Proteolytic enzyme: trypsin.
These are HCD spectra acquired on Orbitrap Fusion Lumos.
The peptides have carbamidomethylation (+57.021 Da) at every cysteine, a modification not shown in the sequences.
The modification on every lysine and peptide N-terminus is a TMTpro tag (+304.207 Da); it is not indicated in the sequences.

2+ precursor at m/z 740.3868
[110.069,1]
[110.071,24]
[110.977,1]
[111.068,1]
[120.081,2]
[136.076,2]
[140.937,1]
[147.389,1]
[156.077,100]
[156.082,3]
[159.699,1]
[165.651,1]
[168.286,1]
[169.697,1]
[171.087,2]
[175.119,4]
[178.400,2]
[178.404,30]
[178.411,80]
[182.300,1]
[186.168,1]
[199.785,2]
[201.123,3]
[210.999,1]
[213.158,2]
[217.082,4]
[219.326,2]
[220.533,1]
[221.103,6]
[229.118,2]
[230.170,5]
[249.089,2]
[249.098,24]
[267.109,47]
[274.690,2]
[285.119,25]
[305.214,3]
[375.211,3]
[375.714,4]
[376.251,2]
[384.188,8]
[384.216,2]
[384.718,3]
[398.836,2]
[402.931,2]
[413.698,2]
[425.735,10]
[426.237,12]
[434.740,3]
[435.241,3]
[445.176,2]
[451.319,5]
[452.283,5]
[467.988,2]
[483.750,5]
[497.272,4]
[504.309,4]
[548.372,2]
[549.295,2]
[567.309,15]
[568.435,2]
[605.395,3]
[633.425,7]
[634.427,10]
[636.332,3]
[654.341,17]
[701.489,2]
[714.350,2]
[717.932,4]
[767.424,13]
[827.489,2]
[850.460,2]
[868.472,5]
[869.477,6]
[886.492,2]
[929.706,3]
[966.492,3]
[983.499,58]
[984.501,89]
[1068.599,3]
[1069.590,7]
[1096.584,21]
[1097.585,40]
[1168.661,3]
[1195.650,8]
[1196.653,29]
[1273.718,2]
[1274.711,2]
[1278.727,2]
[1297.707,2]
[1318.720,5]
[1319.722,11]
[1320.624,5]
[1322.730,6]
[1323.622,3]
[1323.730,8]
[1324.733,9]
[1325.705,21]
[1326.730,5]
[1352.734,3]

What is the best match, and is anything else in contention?
FDSLTDLVEH
Reliability: 0.99

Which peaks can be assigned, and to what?
156.077 y1
285.119 y2
384.188 y3
497.272 y4
452.283 b1
567.309 b2
654.341 b3
767.424 b4
868.472 b5
983.499 b6
1096.584 b7
1195.650 b8
267.109 y2-H2O
549.295 b2-H2O
636.332 b3-H2O
850.460 b5-H2O
110.071 Imm-H
120.081 Imm-F
305.214 intact tag

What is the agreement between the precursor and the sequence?
Error +0.9 ppm vs. calculated m/z 740.3862.

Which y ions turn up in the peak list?
y1, y2, y3 and y4.